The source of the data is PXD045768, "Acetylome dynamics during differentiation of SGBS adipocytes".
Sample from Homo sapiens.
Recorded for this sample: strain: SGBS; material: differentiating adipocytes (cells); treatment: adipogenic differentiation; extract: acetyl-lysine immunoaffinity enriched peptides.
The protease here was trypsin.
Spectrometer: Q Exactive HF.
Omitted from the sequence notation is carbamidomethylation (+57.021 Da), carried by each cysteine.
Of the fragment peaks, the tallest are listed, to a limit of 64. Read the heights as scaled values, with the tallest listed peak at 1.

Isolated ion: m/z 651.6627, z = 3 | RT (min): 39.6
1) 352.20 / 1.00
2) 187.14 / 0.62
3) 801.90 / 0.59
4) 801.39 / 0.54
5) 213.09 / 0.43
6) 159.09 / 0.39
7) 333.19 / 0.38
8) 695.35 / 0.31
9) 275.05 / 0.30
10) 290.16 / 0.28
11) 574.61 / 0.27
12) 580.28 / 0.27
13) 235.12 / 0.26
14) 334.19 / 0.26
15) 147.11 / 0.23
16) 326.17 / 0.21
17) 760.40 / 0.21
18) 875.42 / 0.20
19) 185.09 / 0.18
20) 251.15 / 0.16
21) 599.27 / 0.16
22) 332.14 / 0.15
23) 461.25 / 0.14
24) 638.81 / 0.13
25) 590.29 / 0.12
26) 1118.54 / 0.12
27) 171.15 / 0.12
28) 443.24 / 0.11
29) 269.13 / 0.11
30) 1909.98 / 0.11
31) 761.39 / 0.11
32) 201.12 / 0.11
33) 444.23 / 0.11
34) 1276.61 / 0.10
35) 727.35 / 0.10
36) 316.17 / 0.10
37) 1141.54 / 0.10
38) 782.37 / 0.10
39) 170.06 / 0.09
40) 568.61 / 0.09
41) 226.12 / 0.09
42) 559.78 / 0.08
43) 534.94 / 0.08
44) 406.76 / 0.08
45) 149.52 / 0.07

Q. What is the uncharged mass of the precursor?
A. Multiplying (m/z − 1.00728) by 3 gives a neutral mass of 1951.966 Da.

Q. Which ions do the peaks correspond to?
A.
147.11: y1 +K
333.19: y2 +W
461.25: y3 +Q
590.29: y4 +E
760.40: y5 +K[+42.0106]
875.42: y6 +D
1118.54: y8 +DK
559.78: y8++
1276.61: y10 +GT
638.81: y10++
695.35: y11++ +L
801.39: y13++ +PD
580.28: y14+++ +H
352.20: b3 +TLH
443.24: y3-H2O
444.23: y3-NH3
334.19: b3-H2O
801.90: b14-H2O++
187.14: a2
185.09: internal-PD-CO
213.09: internal-PD
235.12: internal-HP
251.15: internal-LH
326.17: internal-PDL
159.09: immonium W

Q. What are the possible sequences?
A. TLHPDLGTDKDK[+42.0106]EQWK
Match confidence: 0.99
Close rivals: none found